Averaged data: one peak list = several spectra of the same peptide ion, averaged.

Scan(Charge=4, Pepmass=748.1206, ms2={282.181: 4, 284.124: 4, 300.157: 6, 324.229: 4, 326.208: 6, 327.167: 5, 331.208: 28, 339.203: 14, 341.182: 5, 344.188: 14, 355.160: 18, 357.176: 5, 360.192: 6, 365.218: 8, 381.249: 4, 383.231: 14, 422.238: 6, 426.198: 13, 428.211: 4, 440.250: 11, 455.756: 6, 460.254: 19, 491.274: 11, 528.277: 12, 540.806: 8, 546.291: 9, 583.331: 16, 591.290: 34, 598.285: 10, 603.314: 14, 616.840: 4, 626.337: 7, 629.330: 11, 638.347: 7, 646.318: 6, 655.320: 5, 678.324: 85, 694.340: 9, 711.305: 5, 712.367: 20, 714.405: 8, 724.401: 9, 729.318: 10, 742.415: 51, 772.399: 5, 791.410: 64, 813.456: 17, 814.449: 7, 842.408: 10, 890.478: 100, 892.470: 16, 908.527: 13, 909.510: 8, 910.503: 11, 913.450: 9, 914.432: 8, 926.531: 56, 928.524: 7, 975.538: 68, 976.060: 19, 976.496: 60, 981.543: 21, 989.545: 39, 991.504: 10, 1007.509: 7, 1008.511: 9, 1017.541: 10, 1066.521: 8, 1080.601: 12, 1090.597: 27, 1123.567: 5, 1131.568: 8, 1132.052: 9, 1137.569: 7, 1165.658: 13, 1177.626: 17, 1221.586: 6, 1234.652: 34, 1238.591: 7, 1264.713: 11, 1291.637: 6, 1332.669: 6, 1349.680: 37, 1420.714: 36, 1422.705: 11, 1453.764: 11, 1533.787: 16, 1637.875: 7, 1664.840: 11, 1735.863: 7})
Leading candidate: PAAVTSANPQEATAM[Oxidation]LADGSTVVLSMEGVR
How sure: 99%
PTMs: oxidation on M15; Chemical formula: C124H209N35O46S2; Bond coverage: 19 of 29; Order not fixed by the main ion series: P1-V4, S6-N8, P9-E11, A14-M15, G28-R30
Fragment ions:
300.157: int(LAD)
331.208: y3
339.203: b4
355.160: int(PQE)
357.176: int(LADG)
422.238: b5-H2O
426.198: int(PQEA)
440.250: b5
460.254: y4
591.290: y5
598.285: int(PQEATA)
678.324: y6
694.340: b8-H2O
712.367: b8
791.410: y7
890.478: y8
989.545: y9
1066.521: b11
1090.597: y10
1137.569: b12
1177.626: y11
1221.586: b13-NH3
1234.652: y12
1238.591: b13
1291.637: b14-H2O
1332.669: y13-NH3
1349.680: y13
1420.714: y14
1533.787: y15

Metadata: This one is from Escherichia coli. The technique used to fragment the peptides was HCD.